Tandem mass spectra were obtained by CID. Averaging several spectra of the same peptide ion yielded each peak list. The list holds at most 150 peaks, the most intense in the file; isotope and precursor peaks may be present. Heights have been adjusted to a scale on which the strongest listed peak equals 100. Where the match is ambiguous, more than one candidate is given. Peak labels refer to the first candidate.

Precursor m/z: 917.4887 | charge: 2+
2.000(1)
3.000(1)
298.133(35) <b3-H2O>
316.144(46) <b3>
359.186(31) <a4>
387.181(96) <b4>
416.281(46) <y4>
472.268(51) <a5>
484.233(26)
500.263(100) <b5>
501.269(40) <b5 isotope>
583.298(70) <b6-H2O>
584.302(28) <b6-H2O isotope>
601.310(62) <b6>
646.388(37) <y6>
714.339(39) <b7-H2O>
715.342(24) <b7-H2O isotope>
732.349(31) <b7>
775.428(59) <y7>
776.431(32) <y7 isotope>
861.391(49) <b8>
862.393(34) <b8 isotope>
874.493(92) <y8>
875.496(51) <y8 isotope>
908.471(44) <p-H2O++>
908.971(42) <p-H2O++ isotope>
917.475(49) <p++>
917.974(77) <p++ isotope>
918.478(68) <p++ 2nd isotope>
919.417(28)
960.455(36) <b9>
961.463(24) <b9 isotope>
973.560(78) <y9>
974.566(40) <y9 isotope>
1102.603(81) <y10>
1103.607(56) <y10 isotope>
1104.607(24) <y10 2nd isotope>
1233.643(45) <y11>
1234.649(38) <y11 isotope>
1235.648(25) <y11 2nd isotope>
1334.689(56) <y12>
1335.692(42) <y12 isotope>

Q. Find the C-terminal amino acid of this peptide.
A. Lysine, written K.

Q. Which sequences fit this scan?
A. VTDALTMEVVEMVLVGK
Conf.: confident, 99%

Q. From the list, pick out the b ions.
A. b3, b4, b5, b6, b7, b8 and b9.

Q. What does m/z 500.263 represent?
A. m/z 500.263 is b5: the first 5 residues (VTDAL), charge 1+.

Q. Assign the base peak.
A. The peak at m/z 500.263 is b5: the first 5 residues (VTDAL), charge 1+.